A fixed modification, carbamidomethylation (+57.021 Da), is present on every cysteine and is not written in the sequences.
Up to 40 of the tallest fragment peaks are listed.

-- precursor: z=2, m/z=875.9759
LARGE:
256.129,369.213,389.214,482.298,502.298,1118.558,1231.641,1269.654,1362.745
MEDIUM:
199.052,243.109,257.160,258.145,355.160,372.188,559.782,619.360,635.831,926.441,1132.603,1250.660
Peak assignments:
ion	m/z
y3 +NQK	389.21
y4 +I	502.30
y10	1132.60
y11 +H	1269.65
b2 +[Formyl]-VQ	256.13
b3 +L	369.21
b4 +L	482.30
b5 +H	619.36
b12	1362.75
y2-H2O	257.16
y2-NH3	258.15
y3-NH3	372.19
b10-H2O	1118.56
b10-H2O^2	559.78
b11-H2O	1231.64
internal QN	243.11
Leading candidate: [Formyl]-VQLLHSQNTSLINQK
How sure: 40%

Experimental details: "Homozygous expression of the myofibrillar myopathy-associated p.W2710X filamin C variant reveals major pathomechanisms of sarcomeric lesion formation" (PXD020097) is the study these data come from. Species: Mus musculus. The sample: material: soleus muscle fiber sarcoplasm, laser-microdissected; extract: tryptic digest. Proteins were subjected to digestion with trypsin. For these measurements the instrument was Q Exactive.